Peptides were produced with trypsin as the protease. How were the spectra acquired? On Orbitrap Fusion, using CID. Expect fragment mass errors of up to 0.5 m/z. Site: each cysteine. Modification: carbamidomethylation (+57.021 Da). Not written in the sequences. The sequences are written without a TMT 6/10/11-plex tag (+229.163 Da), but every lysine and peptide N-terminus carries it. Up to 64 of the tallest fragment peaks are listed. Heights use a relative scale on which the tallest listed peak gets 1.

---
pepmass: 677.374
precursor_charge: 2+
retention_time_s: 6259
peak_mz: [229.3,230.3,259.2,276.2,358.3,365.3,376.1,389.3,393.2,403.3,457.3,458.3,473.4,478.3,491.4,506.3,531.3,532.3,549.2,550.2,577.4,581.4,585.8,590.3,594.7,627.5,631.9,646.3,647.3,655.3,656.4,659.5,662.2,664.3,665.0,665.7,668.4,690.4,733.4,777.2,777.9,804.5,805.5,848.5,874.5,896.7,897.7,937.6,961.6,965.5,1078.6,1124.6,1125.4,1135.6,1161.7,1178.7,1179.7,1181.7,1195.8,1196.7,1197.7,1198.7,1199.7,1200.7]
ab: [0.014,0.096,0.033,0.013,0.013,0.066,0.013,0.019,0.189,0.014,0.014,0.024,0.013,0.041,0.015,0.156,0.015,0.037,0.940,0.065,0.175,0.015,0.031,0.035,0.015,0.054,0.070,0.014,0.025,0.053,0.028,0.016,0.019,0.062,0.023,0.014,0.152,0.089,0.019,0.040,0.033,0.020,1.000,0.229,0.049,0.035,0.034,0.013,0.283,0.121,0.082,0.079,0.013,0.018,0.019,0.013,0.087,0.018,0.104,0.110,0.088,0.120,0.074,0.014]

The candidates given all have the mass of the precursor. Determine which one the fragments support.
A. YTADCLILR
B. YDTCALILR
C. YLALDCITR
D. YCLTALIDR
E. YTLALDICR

YLALDCITR, choice C. Matched b and y ions by option: 3 for A, 4 for B, 15 for C, 4 for D and 3 for E.

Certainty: secure, 99%
Peak labels: y2-NH3+ at 259.2 | y2+ at 276.2 | a1+ at 365.3 | y3+ at 389.3 | b1+ at 393.2 | a2+ at 478.3 | b2+ at 506.3 | y4-NH3+ at 532.3 | y4+ at 549.2 | y4+ isotope at 550.2 | b3+ at 577.4 | y5-NH3+ at 647.3 | y5+ at 664.3 | precursor-H2O++ at 668.4 | b4+ at 690.4 | b5+ at 805.5 | y7+ at 848.5 | y8+ at 961.6 | b6+ at 965.5 | b7+ at 1078.6 | b8+ at 1179.7